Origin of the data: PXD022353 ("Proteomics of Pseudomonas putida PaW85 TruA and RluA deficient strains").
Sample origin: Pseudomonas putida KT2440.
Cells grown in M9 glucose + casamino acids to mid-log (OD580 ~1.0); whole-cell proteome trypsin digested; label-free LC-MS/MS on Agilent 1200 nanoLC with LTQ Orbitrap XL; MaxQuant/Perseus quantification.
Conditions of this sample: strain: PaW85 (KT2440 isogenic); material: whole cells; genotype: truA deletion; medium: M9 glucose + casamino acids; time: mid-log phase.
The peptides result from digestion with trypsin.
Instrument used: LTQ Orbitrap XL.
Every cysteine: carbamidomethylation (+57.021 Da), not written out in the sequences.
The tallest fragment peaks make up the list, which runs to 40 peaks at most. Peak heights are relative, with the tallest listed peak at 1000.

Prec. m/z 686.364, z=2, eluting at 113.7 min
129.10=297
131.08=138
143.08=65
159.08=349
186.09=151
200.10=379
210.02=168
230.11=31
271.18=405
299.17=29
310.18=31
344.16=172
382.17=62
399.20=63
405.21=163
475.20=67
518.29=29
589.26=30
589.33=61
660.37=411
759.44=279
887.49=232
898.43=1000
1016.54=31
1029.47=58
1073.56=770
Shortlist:
1. AAGVGEQVAAITER (99%)
Mods: none | Theoretical neutral mass: 1370.7154 Da | Intensity explained: 52% | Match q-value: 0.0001
Fragment annotation:
- b2, 143.08
- b3, 200.10
- a4, 271.18
- b4, 299.17
- y3, 405.21
- y4, 518.29
- y5, 589.33
- y6, 660.37
- y7, 759.44
- y8, 887.49
- y9, 1016.54
- y10, 1073.56